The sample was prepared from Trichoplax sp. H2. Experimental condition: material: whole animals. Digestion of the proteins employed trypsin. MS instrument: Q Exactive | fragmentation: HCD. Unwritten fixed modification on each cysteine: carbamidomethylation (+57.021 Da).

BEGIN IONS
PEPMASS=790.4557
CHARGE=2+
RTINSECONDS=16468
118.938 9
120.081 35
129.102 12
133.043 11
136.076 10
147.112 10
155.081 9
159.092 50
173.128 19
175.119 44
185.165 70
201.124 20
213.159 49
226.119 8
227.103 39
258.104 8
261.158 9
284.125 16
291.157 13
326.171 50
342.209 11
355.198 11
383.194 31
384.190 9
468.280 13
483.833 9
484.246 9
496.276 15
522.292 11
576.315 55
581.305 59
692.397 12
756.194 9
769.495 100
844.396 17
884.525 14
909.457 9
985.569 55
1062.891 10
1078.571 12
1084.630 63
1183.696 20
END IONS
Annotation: 175.12 -> y1, 284.13 -> int. GPE, 326.17 -> int. PEV, 383.19 -> int. GPEV, 468.28 -> a5, 496.28 -> b5, 769.50 -> y7, 884.53 -> y8, 985.57 -> y9, 1084.63 -> y10, 1183.70 -> y11
Sequence: IGPEVVTDPALLVTR
Conf.: very likely
Other contenders: nothing close
Modifications: none
Formula: C71H122N18O22
Precursor mass error: -0.8 ppm
Backbone bonds with an ion: 6 of 14
Precursor neutral mass: 1578.897 Da
Stretches of unproven order: I1-E4, P9-T14